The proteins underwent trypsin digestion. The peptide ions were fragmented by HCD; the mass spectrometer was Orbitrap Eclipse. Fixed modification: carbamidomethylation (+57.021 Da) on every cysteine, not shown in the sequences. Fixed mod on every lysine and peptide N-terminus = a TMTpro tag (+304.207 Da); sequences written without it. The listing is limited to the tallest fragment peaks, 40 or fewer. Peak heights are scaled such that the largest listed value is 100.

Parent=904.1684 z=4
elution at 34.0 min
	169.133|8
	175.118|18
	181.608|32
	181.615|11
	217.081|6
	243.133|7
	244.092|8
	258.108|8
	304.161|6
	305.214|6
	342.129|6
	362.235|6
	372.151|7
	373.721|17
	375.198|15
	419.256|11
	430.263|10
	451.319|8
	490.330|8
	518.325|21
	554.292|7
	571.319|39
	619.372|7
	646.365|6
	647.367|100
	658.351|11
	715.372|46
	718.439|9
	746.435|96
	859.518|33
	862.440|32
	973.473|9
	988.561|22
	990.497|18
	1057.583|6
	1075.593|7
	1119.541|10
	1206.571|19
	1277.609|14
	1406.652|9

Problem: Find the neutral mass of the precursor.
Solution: Result 3612.644 Da; calc: (m/z − 1.00728) × 4.

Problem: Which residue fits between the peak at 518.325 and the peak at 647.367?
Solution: The two peaks differ by 129.042; this matches glutamate (E), residue mass 129.043.

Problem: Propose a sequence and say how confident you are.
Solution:
1. GGVEVLESCQGSSNGAQDQEASEQFGSPVAER 0.99

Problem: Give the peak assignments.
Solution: {"175.118": "y1", "217.081": "internal-ES", "243.133": "internal-LE", "244.092": "internal-QD", "258.108": "internal-QE", "304.161": "y2", "305.214": "whole tag", "362.235": "b1", "372.151": "internal-QDQ", "375.198": "y3", "419.256": "b2", "490.330": "a3", "518.325": "b3", "554.292": "y5-NH3", "571.319": "y5", "619.372": "a4", "647.367": "b4", "658.351": "y6", "715.372": "y7", "718.439": "a5", "746.435": "b5", "859.518": "b6", "862.440": "y8", "973.473": "y9-NH3", "988.561": "b7", "990.497": "y9", "1057.583": "b8-H2O", "1075.593": "b8", "1119.541": "y10", "1206.571": "y11", "1277.609": "y12", "1406.652": "y13"}